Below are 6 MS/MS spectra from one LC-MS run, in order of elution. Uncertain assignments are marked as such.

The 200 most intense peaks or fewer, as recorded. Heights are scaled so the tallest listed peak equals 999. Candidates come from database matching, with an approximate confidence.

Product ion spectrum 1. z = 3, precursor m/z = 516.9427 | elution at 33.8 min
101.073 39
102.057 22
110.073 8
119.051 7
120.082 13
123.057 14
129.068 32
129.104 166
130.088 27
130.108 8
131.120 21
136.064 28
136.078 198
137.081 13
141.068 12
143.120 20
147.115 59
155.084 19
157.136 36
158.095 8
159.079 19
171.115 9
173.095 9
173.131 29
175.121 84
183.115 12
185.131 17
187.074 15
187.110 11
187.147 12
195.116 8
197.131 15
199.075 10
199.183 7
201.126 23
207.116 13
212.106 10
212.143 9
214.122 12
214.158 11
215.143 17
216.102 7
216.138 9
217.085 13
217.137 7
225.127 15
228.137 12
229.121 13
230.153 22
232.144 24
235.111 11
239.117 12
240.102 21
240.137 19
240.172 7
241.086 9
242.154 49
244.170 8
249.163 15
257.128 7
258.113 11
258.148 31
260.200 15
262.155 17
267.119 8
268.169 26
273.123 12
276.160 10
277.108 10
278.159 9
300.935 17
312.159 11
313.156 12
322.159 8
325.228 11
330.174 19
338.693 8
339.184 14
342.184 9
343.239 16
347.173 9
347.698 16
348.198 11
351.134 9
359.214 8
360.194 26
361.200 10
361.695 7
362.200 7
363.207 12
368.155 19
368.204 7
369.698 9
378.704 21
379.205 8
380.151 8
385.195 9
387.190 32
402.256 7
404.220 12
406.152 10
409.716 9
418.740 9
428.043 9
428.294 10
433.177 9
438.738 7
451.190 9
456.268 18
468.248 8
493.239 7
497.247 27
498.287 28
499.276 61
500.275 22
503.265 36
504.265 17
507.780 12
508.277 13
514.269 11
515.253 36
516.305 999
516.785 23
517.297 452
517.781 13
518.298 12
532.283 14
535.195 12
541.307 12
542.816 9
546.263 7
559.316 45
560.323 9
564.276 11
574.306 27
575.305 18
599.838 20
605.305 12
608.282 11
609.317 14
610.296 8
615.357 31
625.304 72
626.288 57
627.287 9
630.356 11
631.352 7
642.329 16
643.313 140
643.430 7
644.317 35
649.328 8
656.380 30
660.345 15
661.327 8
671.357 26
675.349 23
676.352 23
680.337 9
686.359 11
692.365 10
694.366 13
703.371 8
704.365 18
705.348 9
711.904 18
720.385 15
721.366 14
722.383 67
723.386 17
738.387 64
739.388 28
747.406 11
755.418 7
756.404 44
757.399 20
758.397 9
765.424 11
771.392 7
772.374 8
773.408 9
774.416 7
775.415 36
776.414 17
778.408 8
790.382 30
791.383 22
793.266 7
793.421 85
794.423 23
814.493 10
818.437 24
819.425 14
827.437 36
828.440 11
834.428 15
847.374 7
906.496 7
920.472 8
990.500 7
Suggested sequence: TKLSEYALQ[Ammonia-loss]QQEK
Reliability: uncertain
Next best: TKLSEYALQQ[Ammonia-loss]QEK - outside chance
The site of the modification is ambiguous.
What each peak is (top candidate):
101.07,imm. Q
102.06,imm. E
129.10,y1-H2O+
130.09,y1-NH3+
130.11,y1-H2O+ isotope
136.08,imm. Y
137.08,imm. Y isotope
147.12,y1+
212.14,b2-H2O+
230.15,b2+
258.15,y2-H2O+
276.16,y2+
313.16,y5-H2O++
322.16,y5++
325.23,b3-H2O+
343.24,b3+
348.20,internal-YAL
361.70,b6++
369.70,y6-H2O++
378.70,y6++
379.21,y6++ isotope
380.15,internal-SEY
387.19,y3-NH3+
404.22,y3+
451.19,internal-SEYA
493.24,internal-LSEY
514.27,y4-H2O+
515.25,y4-NH3+
532.28,y4+
541.31,b5-H2O+
559.32,b5+
560.32,b5+ isotope
625.30,y5-H2O+
626.29,y5-NH3+
627.29,y5-NH3+ isotope
643.31,y5+
644.32,y5+ isotope
704.37,b6-H2O+
722.38,b6+
723.39,b6+ isotope
738.39,y6-H2O+
739.39,y6-H2O+ isotope
756.40,y6+
765.42,a7+
775.42,b7-H2O+
776.41,b7-H2O+ isotope
793.42,b7+
794.42,b7+ isotope
827.44,y7+
828.44,y7+ isotope
990.50,y8+

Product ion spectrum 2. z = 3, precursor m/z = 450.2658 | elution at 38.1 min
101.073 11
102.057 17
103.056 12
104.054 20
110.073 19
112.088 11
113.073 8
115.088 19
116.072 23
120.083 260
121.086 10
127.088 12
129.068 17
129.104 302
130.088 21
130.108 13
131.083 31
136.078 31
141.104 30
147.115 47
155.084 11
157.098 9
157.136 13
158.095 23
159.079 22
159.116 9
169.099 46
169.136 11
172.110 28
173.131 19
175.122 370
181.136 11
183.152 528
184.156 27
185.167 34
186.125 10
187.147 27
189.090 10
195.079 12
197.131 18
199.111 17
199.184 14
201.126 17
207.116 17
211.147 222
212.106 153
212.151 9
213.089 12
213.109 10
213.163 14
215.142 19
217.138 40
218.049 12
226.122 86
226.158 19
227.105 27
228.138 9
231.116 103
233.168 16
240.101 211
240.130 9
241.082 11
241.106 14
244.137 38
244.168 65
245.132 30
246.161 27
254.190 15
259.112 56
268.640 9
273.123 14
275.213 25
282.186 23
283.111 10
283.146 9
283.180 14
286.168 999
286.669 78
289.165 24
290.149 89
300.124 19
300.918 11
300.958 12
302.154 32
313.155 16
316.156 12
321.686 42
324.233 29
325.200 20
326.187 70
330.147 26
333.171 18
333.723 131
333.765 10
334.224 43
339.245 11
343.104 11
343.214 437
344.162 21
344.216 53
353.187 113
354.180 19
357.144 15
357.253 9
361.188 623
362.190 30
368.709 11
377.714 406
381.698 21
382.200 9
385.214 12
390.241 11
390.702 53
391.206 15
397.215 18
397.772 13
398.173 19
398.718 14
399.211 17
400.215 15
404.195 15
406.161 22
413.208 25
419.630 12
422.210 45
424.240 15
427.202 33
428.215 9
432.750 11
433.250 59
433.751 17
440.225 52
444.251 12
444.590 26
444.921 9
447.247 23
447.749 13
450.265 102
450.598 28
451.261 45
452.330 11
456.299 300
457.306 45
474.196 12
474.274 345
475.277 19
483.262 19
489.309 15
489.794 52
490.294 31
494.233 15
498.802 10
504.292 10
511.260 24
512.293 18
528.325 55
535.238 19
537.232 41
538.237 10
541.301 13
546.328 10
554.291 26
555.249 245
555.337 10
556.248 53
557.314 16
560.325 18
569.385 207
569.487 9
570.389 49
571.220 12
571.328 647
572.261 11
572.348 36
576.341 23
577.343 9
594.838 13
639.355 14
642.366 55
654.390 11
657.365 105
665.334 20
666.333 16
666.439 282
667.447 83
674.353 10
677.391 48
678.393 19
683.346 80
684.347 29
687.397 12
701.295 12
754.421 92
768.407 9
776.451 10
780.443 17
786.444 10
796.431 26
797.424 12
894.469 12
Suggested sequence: QELS[Dehydrated]DKPLLPAR
Reliability: favoured
Next best: QELSD[Dehydrated]KPLLPAR - outside chance; QE[Dehydrated]LSDKPLLPAR - outside chance
The site of the modification is ambiguous.
Protein's organism: Brochothrix thermosphacta
What each peak is (top candidate):
101.07,a1+
102.06,imm. E
112.09,imm. R-NH3
158.10,y1-NH3+
172.11,y3++
175.12,y1+
240.10,b2-H2O+
241.08,b2-NH3+
241.11,b2-H2O+ isotope
246.16,y2+
282.19,internal-LPA
313.16,internal-S[Dehydrated]DK
324.23,internal-PLL
325.20,y3-H2O+
326.19,y3-NH3+
333.17,b6-H2O++
333.72,y6++
334.22,y6++ isotope
339.25,internal-KPL
343.21,y3+
344.22,y3+ isotope
353.19,b3-H2O+
381.70,b7-H2O++
382.20,b7-H2O++ isotope
390.70,b7++
391.21,b7++ isotope
397.77,y7++
422.21,b4-H2O+
440.23,b4+
444.59,precursor-NH3+++
444.92,precursor-NH3+++ isotope
447.25,b8++
447.75,b8++ isotope
450.27,precursor+++
450.60,precursor+++ isotope
452.33,internal-KPLL
456.30,y4+
457.31,y4+ isotope
489.79,y9++
490.29,y9++ isotope
537.23,b5-H2O+
538.24,b5-H2O+ isotope
555.25,b5+
556.25,b5+ isotope
569.39,y5+
570.39,y5+ isotope
665.33,b6-H2O+
666.33,b6-H2O+ isotope
666.44,y6+
667.45,y6+ isotope
683.35,b6+
684.35,b6+ isotope

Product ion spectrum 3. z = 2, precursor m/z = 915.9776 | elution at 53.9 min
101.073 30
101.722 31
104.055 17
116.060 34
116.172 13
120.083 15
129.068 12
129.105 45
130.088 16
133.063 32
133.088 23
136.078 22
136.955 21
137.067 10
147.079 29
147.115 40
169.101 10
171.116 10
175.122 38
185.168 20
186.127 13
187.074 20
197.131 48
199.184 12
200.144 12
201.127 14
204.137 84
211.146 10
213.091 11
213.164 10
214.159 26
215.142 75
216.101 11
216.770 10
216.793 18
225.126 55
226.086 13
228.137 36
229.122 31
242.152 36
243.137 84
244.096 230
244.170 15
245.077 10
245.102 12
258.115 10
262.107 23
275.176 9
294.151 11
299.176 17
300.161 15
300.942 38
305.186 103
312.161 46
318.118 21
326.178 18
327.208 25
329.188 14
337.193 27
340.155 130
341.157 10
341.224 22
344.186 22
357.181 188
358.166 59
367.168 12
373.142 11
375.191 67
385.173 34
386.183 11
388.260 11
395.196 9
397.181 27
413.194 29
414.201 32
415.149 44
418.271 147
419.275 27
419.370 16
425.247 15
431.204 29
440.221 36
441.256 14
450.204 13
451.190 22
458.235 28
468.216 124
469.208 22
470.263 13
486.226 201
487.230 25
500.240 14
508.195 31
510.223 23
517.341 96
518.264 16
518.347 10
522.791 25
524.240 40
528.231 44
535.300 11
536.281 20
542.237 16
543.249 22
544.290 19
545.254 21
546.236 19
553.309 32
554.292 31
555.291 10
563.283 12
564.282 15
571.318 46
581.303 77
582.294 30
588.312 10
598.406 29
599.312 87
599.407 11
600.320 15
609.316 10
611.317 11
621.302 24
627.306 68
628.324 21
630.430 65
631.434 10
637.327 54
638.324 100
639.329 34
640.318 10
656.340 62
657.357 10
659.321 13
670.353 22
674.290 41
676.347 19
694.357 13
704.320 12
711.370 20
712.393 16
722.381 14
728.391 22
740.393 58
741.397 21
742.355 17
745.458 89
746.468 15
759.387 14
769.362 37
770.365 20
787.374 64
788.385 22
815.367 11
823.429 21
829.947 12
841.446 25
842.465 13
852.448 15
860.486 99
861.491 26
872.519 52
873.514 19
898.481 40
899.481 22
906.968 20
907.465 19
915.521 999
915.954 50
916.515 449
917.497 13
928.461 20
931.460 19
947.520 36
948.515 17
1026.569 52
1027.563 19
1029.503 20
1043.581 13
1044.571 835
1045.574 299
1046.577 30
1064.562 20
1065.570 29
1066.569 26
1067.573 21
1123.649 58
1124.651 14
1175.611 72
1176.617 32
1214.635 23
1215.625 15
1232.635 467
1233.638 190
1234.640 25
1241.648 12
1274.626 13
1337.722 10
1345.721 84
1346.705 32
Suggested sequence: ELDQIGMPSN[Deamidated]DIVLTGK
Reliability: secure
Mods: deamidation on N10; Monoisotopic mass: 1829.9081 Da; Residues the ladder does not order: E1-L2
What each peak is:
101.07,imm. Q
104.06,imm. M
129.11,y1-H2O+
130.09,y1-NH3+
147.12,y1+
171.12,internal-IG
185.17,internal-IV-CO
186.13,y2-H2O+
201.13,internal-LD-CO
204.14,y2+
213.16,internal-IV
214.16,internal-QI-CO
215.14,a2+
216.10,internal-DQ-CO
225.13,b2-H2O+
229.12,internal-LD
242.15,internal-QI
243.14,b2+
244.10,internal-DQ
245.10,internal-DQ isotope
299.18,internal-QIG
305.19,y3+
340.16,b3-H2O+
341.16,b3-H2O+ isotope
357.18,internal-LDQ
358.17,b3+
415.15,internal-PSN[Deamidated]D
418.27,y4+
419.28,y4+ isotope
468.22,b4-H2O+
486.23,b4+
487.23,b4+ isotope
517.34,y5+
518.35,y5+ isotope
522.79,y10++
571.32,a5+
581.30,b5-H2O+
588.31,y11++
599.31,b5+
600.32,b5+ isotope
627.31,internal-PSN[Deamidated]DIV
630.43,y6+
631.43,y6+ isotope
638.32,b6-H2O+
639.33,b6-H2O+ isotope
656.34,b6+
728.39,y14-H2O++
745.46,y7+
746.47,y7+ isotope
769.36,b7-H2O+
770.37,b7-H2O+ isotope
787.37,b7+
860.49,y8+
861.49,y8+ isotope
906.97,precursor-H2O++
907.47,precursor-H2O++ isotope
947.52,y9+
948.52,y9+ isotope
1026.57,y10-H2O+
1044.57,y10+
1045.57,y10+ isotope
1046.58,y10+ 2nd isotope
1175.61,y11+
1176.62,y11+ isotope
1214.64,y12-H2O+
1232.64,y12+
1233.64,y12+ isotope
1234.64,y12+ 2nd isotope
1345.72,y13+

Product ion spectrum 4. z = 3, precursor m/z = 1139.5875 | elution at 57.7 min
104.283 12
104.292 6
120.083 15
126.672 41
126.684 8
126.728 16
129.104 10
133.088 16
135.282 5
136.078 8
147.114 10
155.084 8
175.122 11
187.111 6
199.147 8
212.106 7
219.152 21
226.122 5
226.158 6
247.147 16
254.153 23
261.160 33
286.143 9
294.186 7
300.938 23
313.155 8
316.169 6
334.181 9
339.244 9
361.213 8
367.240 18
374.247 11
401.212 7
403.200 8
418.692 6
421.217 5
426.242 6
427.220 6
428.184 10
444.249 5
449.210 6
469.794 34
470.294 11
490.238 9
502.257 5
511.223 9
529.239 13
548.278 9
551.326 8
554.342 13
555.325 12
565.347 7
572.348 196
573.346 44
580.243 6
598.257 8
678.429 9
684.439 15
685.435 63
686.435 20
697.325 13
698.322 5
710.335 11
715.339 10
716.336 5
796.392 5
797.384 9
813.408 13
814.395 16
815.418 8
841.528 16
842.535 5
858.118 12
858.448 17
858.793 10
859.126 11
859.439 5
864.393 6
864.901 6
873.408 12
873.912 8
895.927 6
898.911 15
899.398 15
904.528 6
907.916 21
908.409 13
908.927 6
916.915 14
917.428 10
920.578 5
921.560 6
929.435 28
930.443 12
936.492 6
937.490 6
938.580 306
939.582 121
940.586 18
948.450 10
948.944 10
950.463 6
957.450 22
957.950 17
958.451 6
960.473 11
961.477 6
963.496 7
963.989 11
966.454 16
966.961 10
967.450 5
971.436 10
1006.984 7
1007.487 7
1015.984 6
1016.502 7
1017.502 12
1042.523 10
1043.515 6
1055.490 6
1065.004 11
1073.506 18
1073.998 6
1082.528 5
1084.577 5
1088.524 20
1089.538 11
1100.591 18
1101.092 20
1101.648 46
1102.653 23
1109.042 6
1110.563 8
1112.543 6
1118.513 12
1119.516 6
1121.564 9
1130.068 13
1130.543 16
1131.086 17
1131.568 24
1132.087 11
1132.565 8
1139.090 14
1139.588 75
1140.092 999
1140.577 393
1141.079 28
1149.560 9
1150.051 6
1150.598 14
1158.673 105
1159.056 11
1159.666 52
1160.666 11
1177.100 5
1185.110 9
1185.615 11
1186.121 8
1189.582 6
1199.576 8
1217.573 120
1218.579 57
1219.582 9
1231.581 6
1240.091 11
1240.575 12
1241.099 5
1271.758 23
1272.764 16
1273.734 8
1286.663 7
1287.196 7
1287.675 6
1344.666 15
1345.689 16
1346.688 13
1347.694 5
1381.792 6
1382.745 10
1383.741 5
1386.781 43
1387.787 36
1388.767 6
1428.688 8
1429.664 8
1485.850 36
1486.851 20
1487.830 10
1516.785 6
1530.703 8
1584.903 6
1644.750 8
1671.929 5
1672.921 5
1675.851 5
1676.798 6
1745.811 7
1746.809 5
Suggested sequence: VFSSSPAHFGAEPN[Deamidated]TNTSVVDLGYPGVLPTLNK
Reliability: probable
Mods: deamidation on N14; Monoisotopic mass: 3415.6936 Da; Protein's organism: Brochothrix thermosphacta; Residues the ladder does not order: V1-F2, S5-H8, P13-N14, G26-V27, P29-T30
What each peak is:
120.08,imm. F
129.10,y1-H2O+
136.08,imm. Y
147.11,y1+
155.08,internal-PG
187.11,internal-SV
199.15,internal-VV
219.15,a2+
247.15,b2+
254.15,internal-PGV
261.16,y2+
286.14,internal-DLG
316.17,b3-H2O+
334.18,b3+
367.24,internal-PGVL
374.25,y3+
403.20,b4-H2O+
421.22,b4+
426.24,internal-PTLN
428.18,internal-PN[Deamidated]TN
449.21,internal-DLGY
469.79,y9++
470.29,y9++ isotope
490.24,b5-H2O+
551.33,y10++
554.34,y5-H2O+
555.33,y5-NH3+
572.35,y5+
573.35,y5+ isotope
685.44,y6+
686.44,y6+ isotope
715.34,b14++
813.41,b8+
841.53,y8+
842.54,y8+ isotope
864.39,b17-H2O++
864.90,b17-H2O++ isotope
873.41,b17++
873.91,b17++ isotope
907.92,b18-H2O++
916.92,b18++
920.58,y9-H2O+
921.56,y9-NH3+
938.58,y9+
939.58,y9+ isotope
940.59,y9+ 2nd isotope
957.45,b19-H2O++
957.95,b19-H2O++ isotope
958.45,b19-H2O++ 2nd isotope
960.47,b9+
961.48,b9+ isotope
966.45,b19++
966.96,b19++ isotope
1006.98,b20-H2O++
1007.49,b20-H2O++ isotope
1015.98,b20++
1017.50,b10+
1065.00,b21-NH3++
1073.51,b21++
1088.52,b11+
1100.59,y21++
1101.09,y21++ isotope
1101.65,y10+
1102.65,y10+ isotope
1139.59,precursor+++
1149.56,b23-H2O++
1150.05,b23-H2O++ isotope
1158.67,y11+
1189.58,a12+
1199.58,b12-H2O+
1217.57,b12+
1218.58,b12+ isotope
1219.58,b12+ 2nd isotope
1231.58,b24-NH3++
1240.09,b24++
1271.76,y12+
1272.76,y12+ isotope
1386.78,y13+
1387.79,y13+ isotope
1429.66,b14+
1485.85,y14+
1486.85,y14+ isotope
1530.70,b15+
1584.90,y15+
1644.75,b16+
1745.81,b17+
1746.81,b17+ isotope

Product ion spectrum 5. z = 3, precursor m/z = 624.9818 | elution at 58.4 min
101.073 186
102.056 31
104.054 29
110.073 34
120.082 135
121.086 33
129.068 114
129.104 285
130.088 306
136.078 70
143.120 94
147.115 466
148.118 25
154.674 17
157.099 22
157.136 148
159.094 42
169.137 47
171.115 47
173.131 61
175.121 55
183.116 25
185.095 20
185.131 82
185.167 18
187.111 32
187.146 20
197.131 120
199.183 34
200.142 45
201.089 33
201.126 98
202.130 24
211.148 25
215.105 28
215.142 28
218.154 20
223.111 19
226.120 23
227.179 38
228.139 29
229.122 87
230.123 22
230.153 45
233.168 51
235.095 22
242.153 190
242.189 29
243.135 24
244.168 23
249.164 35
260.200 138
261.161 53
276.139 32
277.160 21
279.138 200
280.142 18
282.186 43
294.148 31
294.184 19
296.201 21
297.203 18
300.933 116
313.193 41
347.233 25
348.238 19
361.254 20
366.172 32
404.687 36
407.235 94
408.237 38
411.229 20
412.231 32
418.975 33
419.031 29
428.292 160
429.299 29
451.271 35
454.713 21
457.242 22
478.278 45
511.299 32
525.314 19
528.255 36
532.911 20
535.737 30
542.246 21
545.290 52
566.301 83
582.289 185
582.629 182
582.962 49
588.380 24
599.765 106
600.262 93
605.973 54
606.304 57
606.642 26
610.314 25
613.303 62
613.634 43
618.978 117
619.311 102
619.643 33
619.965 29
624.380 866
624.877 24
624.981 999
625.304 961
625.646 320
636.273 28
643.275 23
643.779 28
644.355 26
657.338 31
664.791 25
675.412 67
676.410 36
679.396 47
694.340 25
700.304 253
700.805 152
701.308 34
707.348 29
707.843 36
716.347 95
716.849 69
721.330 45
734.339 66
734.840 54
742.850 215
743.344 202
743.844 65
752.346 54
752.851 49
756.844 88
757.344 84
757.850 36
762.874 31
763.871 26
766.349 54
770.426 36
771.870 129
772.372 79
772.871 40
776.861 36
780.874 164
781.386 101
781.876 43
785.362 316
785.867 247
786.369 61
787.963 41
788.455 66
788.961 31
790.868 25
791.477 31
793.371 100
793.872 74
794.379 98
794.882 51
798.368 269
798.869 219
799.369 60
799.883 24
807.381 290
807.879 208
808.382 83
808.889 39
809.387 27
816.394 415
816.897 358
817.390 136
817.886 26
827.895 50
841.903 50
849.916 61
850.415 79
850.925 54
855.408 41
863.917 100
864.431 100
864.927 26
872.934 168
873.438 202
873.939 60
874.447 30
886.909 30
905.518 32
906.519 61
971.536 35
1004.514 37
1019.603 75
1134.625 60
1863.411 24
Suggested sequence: GALAELTNQFDSNLTIK with a calcium ion in place of two protons (+37.947 Da) (unlocalised)
Reliability: uncertain
What each peak is:
101.07,a2+
120.08,imm. F
121.09,imm. F isotope
129.07,b2+
129.10,y1-H2O+
130.09,y1-NH3+
147.12,y1+
148.12,y1+ isotope
242.15,b3+
242.19,y2-H2O+
260.20,y2+
313.19,b4+
588.38,y5+
605.97,y16+++
606.30,y16+++ isotope
606.64,y16+++ 2nd isotope
618.98,precursor-H2O+++
619.31,precursor-H2O+++ isotope
619.64,precursor-H2O+++ 2nd isotope
624.98,precursor+++
675.41,y6+
676.41,y6+ isotope
771.87,y13-H2O++
772.37,y13-H2O++ isotope
772.87,y13-H2O++ 2nd isotope
780.87,y13++
807.38,y14-H2O++
807.88,y14-H2O++ isotope
808.38,y14-H2O++ 2nd isotope
808.89,y14-H2O++ 3rd isotope
816.39,y14++
816.90,y14++ isotope
864.43,y15-NH3++
864.93,y15-NH3++ isotope
872.93,y15++
873.44,y15++ isotope
873.94,y15++ 2nd isotope
874.45,y15++ 3rd isotope

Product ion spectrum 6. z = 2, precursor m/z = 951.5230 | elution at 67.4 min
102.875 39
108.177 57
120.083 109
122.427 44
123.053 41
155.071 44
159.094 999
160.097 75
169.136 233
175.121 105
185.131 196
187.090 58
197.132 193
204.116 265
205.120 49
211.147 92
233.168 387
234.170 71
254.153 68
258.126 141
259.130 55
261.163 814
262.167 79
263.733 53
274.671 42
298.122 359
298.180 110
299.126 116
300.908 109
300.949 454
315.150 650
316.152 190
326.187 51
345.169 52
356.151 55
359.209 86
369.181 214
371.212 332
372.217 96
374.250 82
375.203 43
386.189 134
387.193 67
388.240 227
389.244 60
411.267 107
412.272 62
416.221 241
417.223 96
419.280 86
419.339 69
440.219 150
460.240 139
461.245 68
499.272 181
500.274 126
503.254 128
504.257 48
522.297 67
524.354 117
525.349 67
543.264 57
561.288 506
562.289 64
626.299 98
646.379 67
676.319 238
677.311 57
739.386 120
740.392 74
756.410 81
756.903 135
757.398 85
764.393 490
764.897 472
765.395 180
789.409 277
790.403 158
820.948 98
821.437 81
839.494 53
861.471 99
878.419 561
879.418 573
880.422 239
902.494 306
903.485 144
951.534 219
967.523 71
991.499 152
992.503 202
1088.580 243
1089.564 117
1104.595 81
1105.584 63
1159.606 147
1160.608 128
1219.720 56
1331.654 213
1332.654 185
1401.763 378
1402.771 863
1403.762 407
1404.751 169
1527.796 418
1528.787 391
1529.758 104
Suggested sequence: IAWQPSLIIPFMSPGDK at M+2
Reliability: secure
Mods: none; Monoisotopic mass: 1898.9964 Da; Protein's organism: Brochothrix thermosphacta; Residues the ladder does not order: I1-A2, P5-L7, P10-M12, P14-K17
What each peak is:
120.08,imm. F
159.09,imm. W
160.10,imm. W isotope
185.13,b2+
298.18,internal-PSL
371.21,b3+
372.22,b3+ isotope
386.19,internal-AWQ
387.19,internal-AWQ isotope
411.27,internal-PSLI
412.27,internal-PSLI isotope
416.22,y4+
417.22,y4+ isotope
499.27,b4+
500.27,b4+ isotope
503.25,y5+
504.26,y5+ isotope
524.35,internal-PSLII
756.41,y14-H2O++
756.90,y14-NH3++
757.40,y14-NH3++ isotope
878.42,y8+
879.42,y8+ isotope
880.42,y8+ 2nd isotope
991.50,y9+
992.50,y9+ isotope
1104.60,y10+
1401.76,y13+
1402.77,y13+ isotope
1403.76,y13+ 2nd isotope
Looks chimeric with: FLLPVGDAWIIDTPGMR (2+), giving y1+ 175.12, b2+ 261.16, b3+ 374.25, y4+ 460.24, y5+ 561.29, y6+ 676.32, y8+ 902.49, y10+ 1159.61, y12+ 1331.65

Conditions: Sample details: material: bacterial cells; medium: meat simulation medium; time: exponential growth phase. Protein digestion was performed with trypsin. Spectra from Q Exactive HF-X, fragmentation method HCD.